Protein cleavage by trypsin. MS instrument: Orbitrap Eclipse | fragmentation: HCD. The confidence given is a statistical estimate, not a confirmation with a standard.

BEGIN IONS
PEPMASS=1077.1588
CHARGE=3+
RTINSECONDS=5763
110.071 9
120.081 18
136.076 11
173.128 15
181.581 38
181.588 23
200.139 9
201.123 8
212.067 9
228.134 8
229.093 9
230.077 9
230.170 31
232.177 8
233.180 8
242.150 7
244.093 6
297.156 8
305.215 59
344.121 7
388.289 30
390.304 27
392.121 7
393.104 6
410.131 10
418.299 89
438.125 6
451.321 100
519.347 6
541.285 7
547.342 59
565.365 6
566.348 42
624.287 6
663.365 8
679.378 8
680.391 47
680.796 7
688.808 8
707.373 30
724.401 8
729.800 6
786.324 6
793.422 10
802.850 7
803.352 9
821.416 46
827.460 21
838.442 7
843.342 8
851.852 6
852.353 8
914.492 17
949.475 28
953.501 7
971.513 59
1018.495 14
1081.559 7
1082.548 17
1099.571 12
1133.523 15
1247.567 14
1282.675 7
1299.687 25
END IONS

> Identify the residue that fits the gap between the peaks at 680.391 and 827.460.
Difference 147.069, in line with phenylalanine (F) (residue mass 147.068).

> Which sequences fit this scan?
(tmtpro)-IEC(cam)NQS(ph)DNEDNNISLQGSFNDK(tmtpro)
How sure: 99%

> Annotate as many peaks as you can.
451.32: y1
566.35: y2
680.39: y3
827.46: y4
914.49: y5
971.51: y6
1099.57: y7
1299.69: y9
418.30: b1
547.34: b2
707.37: b3
821.42: b4
949.48: b5
663.37: y3-NH3
953.50: y6-H2O
1081.56: y7-H2O
1082.55: y7-NH3
541.29: y7-H2O 2+
1018.50: b6-H3PO4
1133.52: b7-H3PO4
1247.57: b8-H3PO4
390.30: a1
519.35: a2
679.38: a3
793.42: a4
173.13: int IS-CO
200.14: int NI-CO
201.12: int IS
228.13: int NI
229.09: int NN
230.08: int DN
242.15: int LQ
244.09: int NE
344.12: int DNN
120.08: immonium F
305.22: whole tag

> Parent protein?
MCL1 domain-containing protein, putative (PF3D7_1305000, Q8IER6), residues 418 to 439.

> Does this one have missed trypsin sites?
Missed sites: 0.

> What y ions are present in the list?
y1, y2, y3, y4, y5, y6, y7 and y9.